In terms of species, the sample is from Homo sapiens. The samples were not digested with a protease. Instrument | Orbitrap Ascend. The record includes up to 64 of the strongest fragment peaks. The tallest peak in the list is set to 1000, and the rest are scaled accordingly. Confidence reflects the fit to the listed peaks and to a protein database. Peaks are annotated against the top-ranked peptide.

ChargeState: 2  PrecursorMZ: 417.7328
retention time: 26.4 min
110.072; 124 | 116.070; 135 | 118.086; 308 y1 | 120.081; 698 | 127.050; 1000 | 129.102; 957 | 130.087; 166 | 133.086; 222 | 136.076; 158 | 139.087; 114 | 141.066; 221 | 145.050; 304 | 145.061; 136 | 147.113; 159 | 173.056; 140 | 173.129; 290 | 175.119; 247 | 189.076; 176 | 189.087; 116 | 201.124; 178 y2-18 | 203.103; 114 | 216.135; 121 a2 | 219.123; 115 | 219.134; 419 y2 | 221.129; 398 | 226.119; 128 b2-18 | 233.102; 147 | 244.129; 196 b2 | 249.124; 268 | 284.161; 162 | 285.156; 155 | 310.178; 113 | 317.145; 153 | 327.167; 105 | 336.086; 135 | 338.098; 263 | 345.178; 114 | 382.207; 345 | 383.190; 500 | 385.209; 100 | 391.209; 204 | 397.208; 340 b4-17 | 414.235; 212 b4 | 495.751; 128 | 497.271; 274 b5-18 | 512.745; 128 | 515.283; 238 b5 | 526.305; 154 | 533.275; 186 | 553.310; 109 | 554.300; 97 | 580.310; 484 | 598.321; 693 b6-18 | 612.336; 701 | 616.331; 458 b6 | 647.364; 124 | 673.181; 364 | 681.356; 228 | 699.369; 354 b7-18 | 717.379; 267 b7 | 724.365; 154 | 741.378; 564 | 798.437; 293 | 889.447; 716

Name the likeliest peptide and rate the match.
KDAVTTTV
Match probability: 99%

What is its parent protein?
Perilipin-2 (PLIN2, Q99541), residues 116 to 123.

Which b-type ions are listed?
b2, b4, b5, b6 and b7.